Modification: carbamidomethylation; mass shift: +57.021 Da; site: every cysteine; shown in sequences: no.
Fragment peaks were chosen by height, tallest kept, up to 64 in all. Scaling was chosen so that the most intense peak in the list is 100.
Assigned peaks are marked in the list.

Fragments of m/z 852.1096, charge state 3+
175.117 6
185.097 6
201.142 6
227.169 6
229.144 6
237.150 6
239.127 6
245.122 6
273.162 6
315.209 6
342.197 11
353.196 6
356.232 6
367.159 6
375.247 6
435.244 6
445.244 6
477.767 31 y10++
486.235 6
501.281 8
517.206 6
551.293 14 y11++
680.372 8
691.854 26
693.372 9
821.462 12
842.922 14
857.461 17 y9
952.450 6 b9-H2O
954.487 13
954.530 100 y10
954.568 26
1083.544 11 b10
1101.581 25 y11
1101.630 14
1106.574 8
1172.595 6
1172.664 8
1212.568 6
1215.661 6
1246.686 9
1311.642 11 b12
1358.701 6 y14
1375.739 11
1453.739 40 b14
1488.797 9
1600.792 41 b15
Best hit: VPLEEPM(+15.99)SALLDAAFPPASVTGTPK
Assignment confidence: 90%
Other candidates: nothing close
Formula: C115H184N26O37S
Bonds covered: 6 of 24
Stretches of unproven order: V1-L10, P17-K25

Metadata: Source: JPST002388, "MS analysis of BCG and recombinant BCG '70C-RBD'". Conditions of this sample: organism: Mycobacterium bovis BCG; medium: Sauton medium; extract: SDS-PAGE gel band, in-gel trypsin digest. Proteins were digested with trypsin. Measured on TripleTOF 5600.